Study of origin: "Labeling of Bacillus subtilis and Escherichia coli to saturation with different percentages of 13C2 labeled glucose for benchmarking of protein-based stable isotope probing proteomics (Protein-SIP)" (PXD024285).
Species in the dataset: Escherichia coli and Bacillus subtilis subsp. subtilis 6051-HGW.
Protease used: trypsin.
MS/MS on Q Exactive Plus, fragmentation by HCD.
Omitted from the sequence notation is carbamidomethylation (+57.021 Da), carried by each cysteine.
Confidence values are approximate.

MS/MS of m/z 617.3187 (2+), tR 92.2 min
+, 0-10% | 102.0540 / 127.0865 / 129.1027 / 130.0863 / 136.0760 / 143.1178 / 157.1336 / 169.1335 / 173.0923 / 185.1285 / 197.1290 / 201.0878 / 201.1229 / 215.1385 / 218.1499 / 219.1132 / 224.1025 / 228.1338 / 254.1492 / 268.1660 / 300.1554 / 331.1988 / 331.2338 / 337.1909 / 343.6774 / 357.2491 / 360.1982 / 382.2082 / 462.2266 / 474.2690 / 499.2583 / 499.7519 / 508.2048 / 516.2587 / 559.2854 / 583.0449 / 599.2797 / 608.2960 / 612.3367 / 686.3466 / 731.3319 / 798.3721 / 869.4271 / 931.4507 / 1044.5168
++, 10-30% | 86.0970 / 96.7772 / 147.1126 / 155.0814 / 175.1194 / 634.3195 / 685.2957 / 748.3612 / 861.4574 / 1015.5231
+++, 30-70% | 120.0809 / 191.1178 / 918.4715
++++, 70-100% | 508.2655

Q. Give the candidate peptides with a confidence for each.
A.
#1 AFPGLNGMDLAK: almost certain

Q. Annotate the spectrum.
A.
| m/z | ion |
|---|---|
| 86.0970 | immonium L/I |
| 120.0809 | immonium F |
| 127.0865 | PG-CO internal |
| 129.1027 | y1-H2O |
| 130.0863 | y1-NH3 |
| 147.1126 | y1 |
| 155.0814 | PG internal |
| 157.1336 | LA-CO internal |
| 185.1285 | LA internal |
| 191.1178 | a2 |
| 201.1229 | y2-NH3 |
| 218.1499 | y2 |
| 219.1132 | b2 |
| 228.1338 | LN internal |
| 268.1660 | PGL internal |
| 300.1554 | DLA internal |
| 331.2338 | y3 |
| 382.2082 | PGLN internal |
| 499.2583 | y10-H2O(2+) |
| 499.7519 | y10-NH3(2+) |
| 508.2655 | y10(2+) |
| 559.2854 | y5-H2O |
| 634.3195 | y6 |
| 731.3319 | y7-NH3 |
| 748.3612 | y7 |
| 861.4574 | y8 |
| 918.4715 | y9 |
| 1015.5231 | y10 |

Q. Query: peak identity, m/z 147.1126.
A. Peak at m/z 147.1126, assigned y1: the last residue (K), charge 1+.